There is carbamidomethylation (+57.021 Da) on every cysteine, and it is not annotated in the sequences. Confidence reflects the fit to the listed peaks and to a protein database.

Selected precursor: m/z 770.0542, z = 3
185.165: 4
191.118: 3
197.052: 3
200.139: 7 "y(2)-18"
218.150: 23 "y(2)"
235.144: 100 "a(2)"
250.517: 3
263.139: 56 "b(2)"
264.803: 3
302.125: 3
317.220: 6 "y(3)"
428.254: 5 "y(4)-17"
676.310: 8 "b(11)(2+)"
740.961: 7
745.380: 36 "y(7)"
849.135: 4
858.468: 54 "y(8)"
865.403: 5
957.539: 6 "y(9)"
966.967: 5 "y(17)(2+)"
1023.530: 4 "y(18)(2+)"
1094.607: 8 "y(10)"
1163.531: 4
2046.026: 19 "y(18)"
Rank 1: YVINTHSHFDHVLGNEQVAK (0.90)
Chemical formula: C103H154N30O31
Monoisotopic mass: 2307.1396 Da
Source protein: Beta-lactamase-like protein (gloB, A0A060HLI7)
Location: 52-71
Protein's organism: Nitrososphaera viennensis
Observed mass: 2307.141 Da

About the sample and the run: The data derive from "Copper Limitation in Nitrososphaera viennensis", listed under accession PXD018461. Sample: Nitrososphaera viennensis EN76. Recorded for this sample: strain: EN76; material: cells; treatment: copper limitation (TETA chelator); time: 13 days; extract: TRIzol protein extract. The proteins underwent trypsin digestion. The mass spectrometer used for acquisition was Q Exactive Plus. Fragments with a clear isotope pattern were recalculated as singly charged ions.